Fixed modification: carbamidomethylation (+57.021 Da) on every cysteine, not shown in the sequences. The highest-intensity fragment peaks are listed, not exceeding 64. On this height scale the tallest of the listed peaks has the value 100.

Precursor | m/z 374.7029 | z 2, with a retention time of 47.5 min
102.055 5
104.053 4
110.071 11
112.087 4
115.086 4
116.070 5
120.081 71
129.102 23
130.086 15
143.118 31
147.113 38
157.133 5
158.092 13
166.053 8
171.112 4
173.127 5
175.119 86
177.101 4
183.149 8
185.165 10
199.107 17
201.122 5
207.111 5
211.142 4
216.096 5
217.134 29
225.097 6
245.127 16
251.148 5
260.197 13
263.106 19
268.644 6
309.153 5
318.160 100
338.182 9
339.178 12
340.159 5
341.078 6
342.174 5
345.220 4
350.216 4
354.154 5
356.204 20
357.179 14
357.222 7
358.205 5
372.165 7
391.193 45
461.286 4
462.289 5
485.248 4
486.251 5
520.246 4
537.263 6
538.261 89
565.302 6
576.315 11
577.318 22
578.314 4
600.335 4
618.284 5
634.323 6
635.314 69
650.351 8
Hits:
#1 KAGTSER (more likely than not)
Peak labels: immonium E at 102.055; immonium R-NH3 at 112.087; y1-NH3 at 158.092; y1 at 175.119; b4 at 358.205; y3 at 391.193

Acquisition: The proteins were cleaved with trypsin. Precursor fragmentation: HCD.